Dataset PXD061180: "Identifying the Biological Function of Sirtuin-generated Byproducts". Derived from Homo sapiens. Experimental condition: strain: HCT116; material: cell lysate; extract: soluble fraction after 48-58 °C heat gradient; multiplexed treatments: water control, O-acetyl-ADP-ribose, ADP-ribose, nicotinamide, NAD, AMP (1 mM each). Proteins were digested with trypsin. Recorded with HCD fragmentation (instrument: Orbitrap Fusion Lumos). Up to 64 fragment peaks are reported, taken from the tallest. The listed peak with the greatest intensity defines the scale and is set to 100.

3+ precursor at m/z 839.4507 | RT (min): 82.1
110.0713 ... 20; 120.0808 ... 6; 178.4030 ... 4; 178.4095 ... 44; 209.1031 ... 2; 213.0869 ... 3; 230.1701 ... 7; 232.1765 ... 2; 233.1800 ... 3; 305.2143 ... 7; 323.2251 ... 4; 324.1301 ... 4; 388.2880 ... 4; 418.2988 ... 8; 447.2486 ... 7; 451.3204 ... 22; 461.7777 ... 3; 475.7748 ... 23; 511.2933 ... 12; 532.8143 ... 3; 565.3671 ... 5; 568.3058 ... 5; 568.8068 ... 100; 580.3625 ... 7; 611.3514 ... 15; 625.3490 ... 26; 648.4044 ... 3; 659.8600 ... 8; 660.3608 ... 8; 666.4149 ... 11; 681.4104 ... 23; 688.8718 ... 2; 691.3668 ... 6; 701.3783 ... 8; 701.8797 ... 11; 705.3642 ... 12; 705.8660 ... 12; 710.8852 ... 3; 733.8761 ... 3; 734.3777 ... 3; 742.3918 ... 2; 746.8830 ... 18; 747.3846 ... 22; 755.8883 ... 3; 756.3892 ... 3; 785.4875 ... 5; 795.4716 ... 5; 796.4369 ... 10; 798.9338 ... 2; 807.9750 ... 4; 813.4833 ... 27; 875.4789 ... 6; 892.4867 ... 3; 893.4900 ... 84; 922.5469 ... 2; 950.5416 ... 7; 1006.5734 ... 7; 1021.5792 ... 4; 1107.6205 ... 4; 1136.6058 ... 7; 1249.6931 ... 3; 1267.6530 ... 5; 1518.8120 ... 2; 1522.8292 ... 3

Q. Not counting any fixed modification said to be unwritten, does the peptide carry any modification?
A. The answer is yes: a TMTpro tag on the N-terminus, carbamidomethylation on C9 and a TMTpro tag on K16.

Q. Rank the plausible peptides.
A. [TMTpro]-LFTFHADIC[Carbamidomethyl]TLPDTEK[TMTpro]
How sure: confident

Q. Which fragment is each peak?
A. 451.3204 (y1); 580.3625 (y2); 681.4104 (y3); 796.4369 (y4); 893.4900 (y5); 447.2486 (y5^2); 1006.5734 (y6); 1107.6205 (y7); 1267.6530 (y8); 418.2988 (b1); 565.3671 (b2); 666.4149 (b3); 813.4833 (b4); 950.5416 (b5); 475.7748 (b5^2); 1021.5792 (b6); 511.2933 (b6^2); 1136.6058 (b7); 568.8068 (b7^2); 1249.6931 (b8); 625.3490 (b8^2); 705.3642 (b9^2); 755.8883 (b10^2); 875.4789 (y5-H2O); 648.4044 (b3-H2O); 795.4716 (b4-H2O); 746.8830 (b10-H2O^2); 785.4875 (a4); 922.5469 (a5); 209.1031 (HA internal); 213.0869 (PD internal); 324.1301 (HAD internal); 110.0713 (imm(H)); 120.0808 (imm(F)); 305.2143 (tag ion); 705.8660 (b9^2+i); 747.3846 (b10-H2O^2+i); 756.3892 (b10^2+i)

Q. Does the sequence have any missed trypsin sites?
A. Count: 0.

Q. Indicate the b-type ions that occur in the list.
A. b1, b2, b3, b4, b5, b6, b7, b8, b9 and b10.

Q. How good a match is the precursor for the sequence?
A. Error in ppm: +1.0 (calculated m/z 839.4499).

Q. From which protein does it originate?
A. Albumin (ALB, P02769, Bos taurus), residues 529 to 544.